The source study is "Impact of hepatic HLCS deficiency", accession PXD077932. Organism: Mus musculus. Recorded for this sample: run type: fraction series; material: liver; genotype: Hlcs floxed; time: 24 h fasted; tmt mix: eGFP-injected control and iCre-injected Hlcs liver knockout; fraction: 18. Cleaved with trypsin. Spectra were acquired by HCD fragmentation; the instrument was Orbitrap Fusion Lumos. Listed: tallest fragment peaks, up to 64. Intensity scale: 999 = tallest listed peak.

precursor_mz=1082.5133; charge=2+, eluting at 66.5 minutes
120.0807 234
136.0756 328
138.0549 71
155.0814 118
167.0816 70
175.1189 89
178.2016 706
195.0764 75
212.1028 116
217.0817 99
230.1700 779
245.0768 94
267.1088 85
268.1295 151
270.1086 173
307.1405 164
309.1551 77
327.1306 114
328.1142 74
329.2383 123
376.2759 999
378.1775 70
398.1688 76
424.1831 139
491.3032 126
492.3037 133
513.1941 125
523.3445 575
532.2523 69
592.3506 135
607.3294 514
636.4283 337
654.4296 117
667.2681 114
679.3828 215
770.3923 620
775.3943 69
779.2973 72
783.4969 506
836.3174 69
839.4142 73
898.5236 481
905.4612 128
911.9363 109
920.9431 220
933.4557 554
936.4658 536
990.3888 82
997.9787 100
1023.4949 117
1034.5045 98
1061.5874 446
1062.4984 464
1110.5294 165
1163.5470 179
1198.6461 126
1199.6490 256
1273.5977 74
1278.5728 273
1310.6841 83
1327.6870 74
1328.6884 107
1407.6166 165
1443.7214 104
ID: (+42.01)-AGPGPGDQDEHYDFLFK(+229.16)
Confidence: 99%
Elemental formula: C96[13C]4H139N22[15N]O31 | Calculated monoisotopic mass: 2163.0112 Da | Mass error: +0.4 ppm | Cleavages seen: 9 of 16 | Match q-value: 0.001 | Protein match: Ras-related protein Rab-43 (Rab43, Q8CG50) | Residues: 2-18 | Precursor neutral mass: 2163.012 Da | Order not fixed by the main ion series: A1-P3, G4-D9
What each peak is: y1+ +K(+229.16) (376.28), y2+ +F (523.34), y3+ +L (636.43), y4+ +F (783.50), y5+ +D (898.52), y6+ +Y (1061.59), y7+ +H (1198.65), y8+ +E (1327.69), b3+ +(+42.01)-AGP (268.13), y13-NH3++ (911.94), b4-H2O+ (307.14), internal GPG (212.10), internal PGD (270.11), internal GPGP (309.16), internal GPGD (327.13), internal PGDQ (398.17), internal PGPGD (424.18), internal PGDQD (513.19), Imm-F (120.08), Imm-Y (136.08), tag ion (230.17), y8+ iso1 (1328.69)
Probably co-isolated: (+229.16)-VYDYYETDEM(+15.99)AFAEYSSPC(+57.02)STDK(+229.16) [z=3] - y2+ (491.30), b2+ (492.30), y3+ (592.35), b3+ (607.33), y4+ (679.38), b4+ (770.39), y5+ (839.41), b5+ (933.46), y6+ (936.47), y7+ (1023.49), b6+ (1062.50), y8+ (1110.53), b7+ (1163.55), y9+ (1273.60), b8+ (1278.57), b9+ (1407.62)